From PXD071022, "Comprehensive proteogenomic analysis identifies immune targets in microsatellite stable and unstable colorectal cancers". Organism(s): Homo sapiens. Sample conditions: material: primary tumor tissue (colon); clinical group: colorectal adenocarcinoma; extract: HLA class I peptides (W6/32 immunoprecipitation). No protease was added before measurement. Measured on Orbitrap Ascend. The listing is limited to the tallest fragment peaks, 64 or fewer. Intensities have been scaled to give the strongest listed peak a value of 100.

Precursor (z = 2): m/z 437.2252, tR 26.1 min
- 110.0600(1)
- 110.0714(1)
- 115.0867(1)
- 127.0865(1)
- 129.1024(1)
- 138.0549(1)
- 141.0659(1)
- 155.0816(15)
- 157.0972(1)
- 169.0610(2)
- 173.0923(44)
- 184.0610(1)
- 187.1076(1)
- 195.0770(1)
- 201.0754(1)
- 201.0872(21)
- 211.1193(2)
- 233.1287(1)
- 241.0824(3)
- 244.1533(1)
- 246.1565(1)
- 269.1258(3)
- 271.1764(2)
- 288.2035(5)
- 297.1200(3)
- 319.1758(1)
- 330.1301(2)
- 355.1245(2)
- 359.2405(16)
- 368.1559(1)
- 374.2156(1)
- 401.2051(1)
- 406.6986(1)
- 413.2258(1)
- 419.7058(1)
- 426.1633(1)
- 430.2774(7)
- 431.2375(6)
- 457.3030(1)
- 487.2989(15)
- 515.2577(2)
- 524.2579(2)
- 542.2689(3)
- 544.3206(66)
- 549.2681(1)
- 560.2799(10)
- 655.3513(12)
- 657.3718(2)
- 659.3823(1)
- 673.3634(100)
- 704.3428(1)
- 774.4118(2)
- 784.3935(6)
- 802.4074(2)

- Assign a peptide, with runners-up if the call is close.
  1. AEEGGAARL 99%

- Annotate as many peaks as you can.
  673.36 -> y7+, 544.32 -> y6+, 173.09 -> a2+, 201.09 -> b2+, 359.24 -> y3+, 487.30 -> y5+, 655.35 -> y7-H2O+, 430.28 -> y4+, 784.39 -> y8-H2O+, 288.20 -> y2+, 802.41 -> y8+, 330.13 -> b3+, 271.18 -> y2-NH3+, 244.15 -> y5++, 426.16 -> b5-H2O+

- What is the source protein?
  Lysine-specific demethylase 2A (KDM2A, Q9Y2K7), residues 870 to 878.